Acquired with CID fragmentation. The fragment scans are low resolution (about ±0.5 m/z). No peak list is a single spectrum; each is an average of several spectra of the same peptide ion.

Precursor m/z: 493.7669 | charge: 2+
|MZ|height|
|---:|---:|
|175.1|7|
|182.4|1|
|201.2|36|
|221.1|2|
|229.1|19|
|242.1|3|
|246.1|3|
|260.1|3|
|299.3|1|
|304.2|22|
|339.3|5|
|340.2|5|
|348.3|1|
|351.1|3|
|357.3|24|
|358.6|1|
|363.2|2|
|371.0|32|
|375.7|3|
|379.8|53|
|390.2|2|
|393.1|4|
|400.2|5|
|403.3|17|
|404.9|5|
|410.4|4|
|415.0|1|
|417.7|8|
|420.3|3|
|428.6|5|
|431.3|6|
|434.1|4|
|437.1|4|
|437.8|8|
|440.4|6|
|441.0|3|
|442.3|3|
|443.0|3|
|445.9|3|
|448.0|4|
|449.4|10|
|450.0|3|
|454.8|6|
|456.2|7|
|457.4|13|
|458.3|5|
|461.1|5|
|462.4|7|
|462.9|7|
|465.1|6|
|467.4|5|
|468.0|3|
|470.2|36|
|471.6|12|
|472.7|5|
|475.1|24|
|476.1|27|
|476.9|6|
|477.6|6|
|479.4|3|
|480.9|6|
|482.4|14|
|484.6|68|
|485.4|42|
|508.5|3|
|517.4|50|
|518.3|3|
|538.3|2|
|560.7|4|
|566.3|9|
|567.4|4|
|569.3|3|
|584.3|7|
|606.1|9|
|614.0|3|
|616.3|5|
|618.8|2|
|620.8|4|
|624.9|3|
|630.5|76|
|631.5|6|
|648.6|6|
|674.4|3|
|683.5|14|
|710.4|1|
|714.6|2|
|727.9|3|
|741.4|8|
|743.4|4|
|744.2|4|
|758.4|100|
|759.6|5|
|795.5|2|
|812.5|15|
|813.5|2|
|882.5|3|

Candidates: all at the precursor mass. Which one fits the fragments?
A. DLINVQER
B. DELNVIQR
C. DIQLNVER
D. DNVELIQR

Pick C, DIQLNVER. Matched b and y fragment ions: 8 for A, 4 for B, 13 for C and 3 for D.

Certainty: high, 99%
Assignments: 175.1: y1+ | 201.2: a2+ | 229.1: b2+ | 304.2: y2+ | 339.3: b3-H2O+ | 357.3: b3+ | 379.8: y6++ | 403.3: y3+ | 470.2: b4+ | 484.6: p-H2O++ | 517.4: y4+ | 518.3: y4+ 13C | 566.3: b5-H2O+ | 584.3: b5+ | 630.5: y5+ | 631.5: y5+ 13C | 683.5: b6+ | 741.4: y6-NH3+ | 758.4: y6+ | 759.6: y6+ 13C | 795.5: b7-NH3+ | 812.5: b7+ | 813.5: b7+ 13C